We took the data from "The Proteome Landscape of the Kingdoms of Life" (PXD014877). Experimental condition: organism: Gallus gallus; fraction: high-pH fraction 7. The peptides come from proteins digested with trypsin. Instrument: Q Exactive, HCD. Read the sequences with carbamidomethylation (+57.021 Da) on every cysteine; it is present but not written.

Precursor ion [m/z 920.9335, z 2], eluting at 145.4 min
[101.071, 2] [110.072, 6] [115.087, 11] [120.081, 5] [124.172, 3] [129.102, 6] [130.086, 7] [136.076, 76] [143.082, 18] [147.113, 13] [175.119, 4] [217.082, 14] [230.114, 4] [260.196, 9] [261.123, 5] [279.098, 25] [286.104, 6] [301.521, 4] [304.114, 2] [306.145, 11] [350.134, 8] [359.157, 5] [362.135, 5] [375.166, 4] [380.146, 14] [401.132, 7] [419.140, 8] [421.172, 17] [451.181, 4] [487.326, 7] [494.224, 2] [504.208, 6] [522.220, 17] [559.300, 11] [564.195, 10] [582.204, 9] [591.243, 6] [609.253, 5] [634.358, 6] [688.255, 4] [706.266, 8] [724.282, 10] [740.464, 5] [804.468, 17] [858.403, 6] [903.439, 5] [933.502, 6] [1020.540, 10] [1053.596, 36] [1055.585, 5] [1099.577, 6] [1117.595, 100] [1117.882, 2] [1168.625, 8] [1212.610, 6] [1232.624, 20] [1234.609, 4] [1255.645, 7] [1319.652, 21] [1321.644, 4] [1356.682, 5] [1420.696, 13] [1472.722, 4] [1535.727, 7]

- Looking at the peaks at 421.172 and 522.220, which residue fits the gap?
  Observed 101.048, residue mass 101.048, matched to threonine (T).

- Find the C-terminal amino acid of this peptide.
  Lysine, i.e. K.

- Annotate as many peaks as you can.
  [(147.113, "y1"), (260.196, "y2"), (487.326, "y4"), (634.358, "y5"), (804.468, "y7"), (933.502, "y8"), (1020.540, "y9"), (1117.595, "y10"), (559.300, "y10 2+"), (1232.624, "y11"), (1319.652, "y12"), (1420.696, "y13"), (1535.727, "y14"), (143.082, "b2"), (306.145, "b3"), (421.172, "b4"), (522.220, "b5"), (609.253, "b6"), (724.282, "b7"), (129.102, "y1-H2O"), (130.086, "y1-NH3"), (740.464, "y7-CH4SO"), (1053.596, "y10-CH4SO"), (1099.577, "y10-H2O"), (1168.625, "y11-CH4SO"), (504.208, "b5-H2O"), (591.243, "b6-H2O"), (706.266, "b7-H2O"), (115.087, "a2"), (494.224, "a5"), (217.082, "int. DT"), (279.098, "int. YD"), (286.104, "int. DTS-H2O"), (304.114, "int. DTS"), (350.134, "int. AYD"), (362.135, "int. YDT-H2O"), (380.146, "int. YDT"), (419.140, "int. DTSD"), (451.181, "int. AYDT"), (136.076, "imm. Y")]

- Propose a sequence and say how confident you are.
  AAYDTSDPSEGLM(ox)NLLK
Chance of being right: 0.99

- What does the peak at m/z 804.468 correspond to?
  Identity of m/z 804.468: y7 - the last 7 residues (GLMNLLK), charge 1+.

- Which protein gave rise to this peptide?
  Calcyclin-binding protein (CACYBP, A0A8V0YGN9, Gallus gallus), residues 217 to 233.